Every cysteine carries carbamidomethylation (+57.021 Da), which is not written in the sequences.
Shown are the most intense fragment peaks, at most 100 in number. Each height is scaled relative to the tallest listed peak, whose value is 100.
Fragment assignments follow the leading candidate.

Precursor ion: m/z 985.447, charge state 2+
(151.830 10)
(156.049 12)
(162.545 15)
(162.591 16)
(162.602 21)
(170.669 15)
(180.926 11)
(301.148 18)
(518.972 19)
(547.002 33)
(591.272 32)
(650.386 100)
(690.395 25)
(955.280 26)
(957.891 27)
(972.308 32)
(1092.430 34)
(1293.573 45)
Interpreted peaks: 591.27 is y(6) | 1293.57 is y(12) | 301.15 is b(3)
Candidates:
1. SVNFTQDSNCLLTGGNDK, 0.60
2. something unlisted, 0.40
Measured neutral mass: 1968.879 Da

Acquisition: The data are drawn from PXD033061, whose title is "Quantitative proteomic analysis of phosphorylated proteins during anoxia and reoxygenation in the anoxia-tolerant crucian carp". Sample species: Carassius carassius. Sample details: material: brain; extract: phosphopeptides (TiO2 enrichment). Protein cleavage by trypsin. Instrument | Q Exactive.